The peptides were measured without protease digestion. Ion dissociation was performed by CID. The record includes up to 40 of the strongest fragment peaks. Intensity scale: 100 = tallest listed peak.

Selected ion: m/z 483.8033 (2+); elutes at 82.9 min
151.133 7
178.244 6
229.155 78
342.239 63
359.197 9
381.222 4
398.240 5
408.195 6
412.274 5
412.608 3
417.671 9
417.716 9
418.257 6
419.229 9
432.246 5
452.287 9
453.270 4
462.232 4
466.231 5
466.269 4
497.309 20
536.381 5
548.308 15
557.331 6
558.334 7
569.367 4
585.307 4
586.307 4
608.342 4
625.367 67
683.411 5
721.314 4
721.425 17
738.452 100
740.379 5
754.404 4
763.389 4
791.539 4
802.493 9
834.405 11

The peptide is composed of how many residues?
The peptide has 9 residues.

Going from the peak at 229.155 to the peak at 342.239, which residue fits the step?
A residue mass of 113.084, that of leucine or isoleucine (L/I), matches the observed gap of 113.084.

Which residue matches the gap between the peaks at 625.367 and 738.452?
gap=113.085; residue=leucine or isoleucine (L/I); residue mass=113.084

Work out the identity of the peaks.
y2 +PL (229.155), y3 +I (342.239), y5 +VQ (569.367), y6 +N (683.411), b4 (398.240), b5 +V (497.309), b6 +Q (625.367), b7 +I (738.452), y4-18 (452.287), y4-17 (453.270), b6-17 (608.342), b7-17 (721.425)

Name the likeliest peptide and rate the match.
ALVNVQIPL
ID confidence: secure

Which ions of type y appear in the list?
y2, y3, y5 and y6.

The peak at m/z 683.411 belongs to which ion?
m/z 683.411 represents y6, namely the last 6 residues (NVQIPL), charge 1+.